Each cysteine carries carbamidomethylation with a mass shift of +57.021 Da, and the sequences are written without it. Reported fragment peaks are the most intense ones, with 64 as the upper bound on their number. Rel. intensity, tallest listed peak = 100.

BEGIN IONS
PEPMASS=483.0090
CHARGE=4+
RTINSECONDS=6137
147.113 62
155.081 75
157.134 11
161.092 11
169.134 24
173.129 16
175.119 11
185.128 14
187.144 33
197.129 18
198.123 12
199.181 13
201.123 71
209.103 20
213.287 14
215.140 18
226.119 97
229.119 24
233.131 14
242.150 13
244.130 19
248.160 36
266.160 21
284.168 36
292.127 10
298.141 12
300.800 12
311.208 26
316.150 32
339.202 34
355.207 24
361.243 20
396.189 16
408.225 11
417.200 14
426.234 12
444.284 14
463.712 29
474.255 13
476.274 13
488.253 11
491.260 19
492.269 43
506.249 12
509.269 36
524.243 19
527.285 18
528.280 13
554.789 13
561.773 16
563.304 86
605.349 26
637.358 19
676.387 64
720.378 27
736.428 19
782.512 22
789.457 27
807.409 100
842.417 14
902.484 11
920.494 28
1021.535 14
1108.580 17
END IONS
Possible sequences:
- KN(+0.98)GGLGHM(+15.99)NITLLSDLTK - probable
Modified residues: deamidation on N2 and oxidation on M8
Formula: C82H141N23O28S
Calculated mass: 1928.0037 Da
Precursor mass error: +1.6 ppm
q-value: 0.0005
Source protein: Thioredoxin-dependent peroxide reductase, mitochondrial (Prdx3, Q9Z0V6)
Protein positions: 150-167
Protein's organism: Rattus norvegicus
Measured neutral mass: 1928.007 Da
Order not fixed by the main ion series: K1-N2, G3-G6, H7-N9, I10-T11
Ion assignments: y1 147.11, b2-H2O 226.12, b2 244.13, y2 248.16, int LSD-H2O 298.14, int LSD 316.15, y3 361.24, int SDLT 417.20, b9++ 463.71, y4 476.27, b6 528.28, b11-H2O++ 561.77, y5 563.30, y6 676.39, y7 789.46

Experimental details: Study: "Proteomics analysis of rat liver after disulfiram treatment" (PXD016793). Material from Rattus norvegicus was analysed. The sample: strain: Sprague-Dawley; material: liver; treatment: none (standard diet alone); dose: 0 mg/kg body weight; medium: standard diet; time: 12 weeks. The proteins had been digested by trypsin. Tandem mass spectra were obtained on Q Exactive by means of HCD fragmentation.